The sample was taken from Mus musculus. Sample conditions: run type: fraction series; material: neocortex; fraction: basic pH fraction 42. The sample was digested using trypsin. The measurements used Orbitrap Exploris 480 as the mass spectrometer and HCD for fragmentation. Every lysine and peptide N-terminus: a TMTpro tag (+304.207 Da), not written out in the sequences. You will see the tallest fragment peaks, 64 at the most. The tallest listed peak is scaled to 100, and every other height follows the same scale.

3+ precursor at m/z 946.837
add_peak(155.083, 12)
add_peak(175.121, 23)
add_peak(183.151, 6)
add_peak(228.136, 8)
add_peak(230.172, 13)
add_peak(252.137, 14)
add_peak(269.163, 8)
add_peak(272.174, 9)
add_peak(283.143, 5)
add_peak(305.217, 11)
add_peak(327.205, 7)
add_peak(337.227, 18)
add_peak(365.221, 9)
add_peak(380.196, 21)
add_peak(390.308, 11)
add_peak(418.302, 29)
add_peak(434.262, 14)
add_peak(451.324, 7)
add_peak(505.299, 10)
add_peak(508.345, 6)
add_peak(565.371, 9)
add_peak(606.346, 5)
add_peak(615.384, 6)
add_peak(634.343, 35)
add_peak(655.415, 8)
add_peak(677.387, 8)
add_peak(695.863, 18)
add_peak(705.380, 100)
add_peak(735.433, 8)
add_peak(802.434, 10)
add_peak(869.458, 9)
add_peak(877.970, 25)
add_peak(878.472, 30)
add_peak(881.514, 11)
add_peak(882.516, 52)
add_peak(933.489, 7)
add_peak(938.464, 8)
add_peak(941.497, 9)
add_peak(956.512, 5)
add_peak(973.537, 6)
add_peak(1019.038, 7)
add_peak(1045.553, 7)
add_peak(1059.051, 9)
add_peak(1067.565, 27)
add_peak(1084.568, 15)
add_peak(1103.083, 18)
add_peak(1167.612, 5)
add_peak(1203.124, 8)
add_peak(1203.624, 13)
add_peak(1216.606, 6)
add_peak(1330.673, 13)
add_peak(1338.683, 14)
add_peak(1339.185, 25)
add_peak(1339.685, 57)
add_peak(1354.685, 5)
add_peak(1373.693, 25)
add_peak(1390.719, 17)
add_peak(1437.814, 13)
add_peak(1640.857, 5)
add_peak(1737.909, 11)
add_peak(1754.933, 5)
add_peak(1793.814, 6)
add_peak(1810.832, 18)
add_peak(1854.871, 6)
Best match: EAEAPPGQPGPLPGSSPTELQYRR
Probability correct: 90%
Molecular formula: C118[13C]7H197N33[15N]2O40
Theoretical neutral mass: 2837.4633 Da
Matched intensity: 59%
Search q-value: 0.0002
Protein match: Arf-GAP with coiled-coil, ANK repeat and PH domain-containing protein (Acap3, Q6NXL5)
Residues: 797-820
Species: Mus musculus
Order not fixed by the main ion series: P6-G7, P9-L12, P13-E19, L20-R23
What each peak is: PG internal 155.083, y1 175.121, PPG internal 252.137, PGQ internal 283.143, cleaved tag 305.217, PGPL internal 365.221, PPGQ internal 380.196, b1 434.262, b2 505.299, a3 606.346, b3 634.343, a4 677.387, y12^2+ 695.863, b4 705.380, y5 735.433, b5 802.434, y16-NH3^2+ 869.458, y16^2+ 877.970, y16^2+ M+1 878.472, y17-NH3^2+ 933.489, b7 956.512, y19^2+ 1019.038, y8-NH3 1045.553, y20-NH3^2+ 1059.051, y20^2+ 1067.565, b8 1084.568, y21^2+ 1103.083, y22^2+ 1167.612, y23^2+ 1203.124, y23^2+ M+1 1203.624, y12-NH3 1373.693, y12 1390.719, y15-NH3 1640.857, y16-NH3 1737.909, y16 1754.933